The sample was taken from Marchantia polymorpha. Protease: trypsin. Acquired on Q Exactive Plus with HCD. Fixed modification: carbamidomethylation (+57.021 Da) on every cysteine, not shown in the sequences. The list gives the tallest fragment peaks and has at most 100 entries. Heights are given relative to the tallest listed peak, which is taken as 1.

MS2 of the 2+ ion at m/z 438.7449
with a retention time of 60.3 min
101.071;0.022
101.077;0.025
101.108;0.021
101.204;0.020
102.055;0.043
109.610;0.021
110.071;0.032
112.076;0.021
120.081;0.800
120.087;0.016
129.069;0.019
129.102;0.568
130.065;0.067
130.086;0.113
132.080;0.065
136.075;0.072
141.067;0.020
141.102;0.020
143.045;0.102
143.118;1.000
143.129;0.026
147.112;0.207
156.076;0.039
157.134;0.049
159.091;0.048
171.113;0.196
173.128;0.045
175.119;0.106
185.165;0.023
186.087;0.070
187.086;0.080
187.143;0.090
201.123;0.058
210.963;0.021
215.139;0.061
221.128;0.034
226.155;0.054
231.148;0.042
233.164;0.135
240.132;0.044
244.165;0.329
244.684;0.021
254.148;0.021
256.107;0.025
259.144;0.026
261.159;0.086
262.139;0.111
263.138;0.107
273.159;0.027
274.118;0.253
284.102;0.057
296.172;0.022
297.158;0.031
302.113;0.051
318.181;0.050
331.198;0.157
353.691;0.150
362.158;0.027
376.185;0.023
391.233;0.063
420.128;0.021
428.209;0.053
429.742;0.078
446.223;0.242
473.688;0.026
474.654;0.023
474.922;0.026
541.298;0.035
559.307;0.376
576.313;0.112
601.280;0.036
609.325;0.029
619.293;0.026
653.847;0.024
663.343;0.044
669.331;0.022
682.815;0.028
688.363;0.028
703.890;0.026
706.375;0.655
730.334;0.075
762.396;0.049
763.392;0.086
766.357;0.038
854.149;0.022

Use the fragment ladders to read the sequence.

The neutral mass calculated from the precursor m/z 438.7449 and charge 2+ is 875.475 Da.

y-ion series, C-terminus onward, starting at 19.018 (water plus a proton):
y1 147.112: +128.094 = K
y2 244.165: +97.053 = P
y3 331.198: +87.033 = S
y4 446.223: +115.025 = D
y5 559.307: +113.084 = L/I
y6 706.375: +147.068 = F
MH+ exceeds the last y ion by 170.11, corresponding to a gap (could be A + V, or G + L/I, in either order)

In the b series, reading runs from the N-terminus and begins at a proton (1.007):
b2 171.113: +170.106 = a gap (could be A + V, or G + L/I, in either order)
b3 318.181: +147.068 = F

So far the sequence reads [gap 170.106]FLDSPK, with masses in place of the unread parts. L stands for leucine or isoleucine, which have the same mass.

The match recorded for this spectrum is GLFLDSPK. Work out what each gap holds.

170.106 Da is GL, whose residues add up to 170.106.
Whole peptide: calculated 875.475 Da, measured 875.475.

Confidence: near certain
Marked peaks:
147.112,y1
244.165,y2
331.198,y3
446.223,y4
559.307,y5
706.375,y6
353.691,y6²⁺
171.113,b2
318.181,b3
129.102,y1-H2O
130.086,y1-NH3
226.155,y2-H2O
428.209,y4-H2O
541.298,y5-H2O
688.363,y6-H2O
143.118,a2
429.742,parent-H2O²⁺
233.164,int LF-CO
261.159,int LF
376.185,int FLD
101.108,imm. K
120.081,imm. F